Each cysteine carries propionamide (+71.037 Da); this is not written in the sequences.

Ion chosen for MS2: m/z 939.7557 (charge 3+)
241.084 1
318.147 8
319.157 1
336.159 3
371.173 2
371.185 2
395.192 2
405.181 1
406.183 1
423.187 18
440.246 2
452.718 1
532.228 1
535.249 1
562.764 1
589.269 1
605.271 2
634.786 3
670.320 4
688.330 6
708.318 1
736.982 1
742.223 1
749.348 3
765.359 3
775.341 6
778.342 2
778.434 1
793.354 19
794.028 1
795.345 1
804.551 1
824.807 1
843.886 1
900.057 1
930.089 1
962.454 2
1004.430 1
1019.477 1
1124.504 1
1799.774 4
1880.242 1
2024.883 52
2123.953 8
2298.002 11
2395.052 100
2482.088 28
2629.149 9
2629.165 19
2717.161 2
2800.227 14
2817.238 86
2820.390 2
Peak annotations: [(318.147, "b3-H2O"), (336.159, "b3"), (371.173, "internal PCV"), (395.192, "a4"), (405.181, "b4-H2O"), (423.187, "b4"), (452.718, "y7(2+)"), (562.764, "y9(2+)"), (634.786, "y11(2+)"), (670.320, "y5"), (765.359, "a7"), (775.341, "b7-H2O"), (793.354, "b7"), (1004.430, "y17-NH3(2+)"), (1124.504, "y9"), (1799.774, "y15"), (2024.883, "y17"), (2123.953, "y18"), (2298.002, "y19"), (2395.052, "y20"), (2482.088, "y21"), (2629.149, "y22"), (2817.238, "prec")]
Top hit: TSFSPCVPQCQTQGSYGSFTEQHR
Confidence in the match: confident, 99%
Modifications: only the fixed ones; Molecular formula: C119H177N35O41S2; Calculated monoisotopic mass: 2816.2283 Da; Precursor mass error: +6.0 ppm; Share of listed intensity explained: 83%; Backbone bonds with an ion: 11 of 23; Neutral mass: 2816.245 Da; Residues whose order the peaks leave open: T1-S2, P8-Q9, C10-Q13, G14-S15, Y16-G17, S18-F19, T20-R24

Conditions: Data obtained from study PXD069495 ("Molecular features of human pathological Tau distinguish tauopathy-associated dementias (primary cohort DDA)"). Material from Homo sapiens was analysed. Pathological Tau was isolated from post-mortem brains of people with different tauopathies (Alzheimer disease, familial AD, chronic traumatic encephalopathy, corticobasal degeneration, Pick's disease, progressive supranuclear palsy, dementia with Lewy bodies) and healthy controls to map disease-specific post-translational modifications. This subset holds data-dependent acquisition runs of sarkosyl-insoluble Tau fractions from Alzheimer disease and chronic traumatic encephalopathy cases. The protease used was trypsin. Acquisition was done on timsTOF Pro.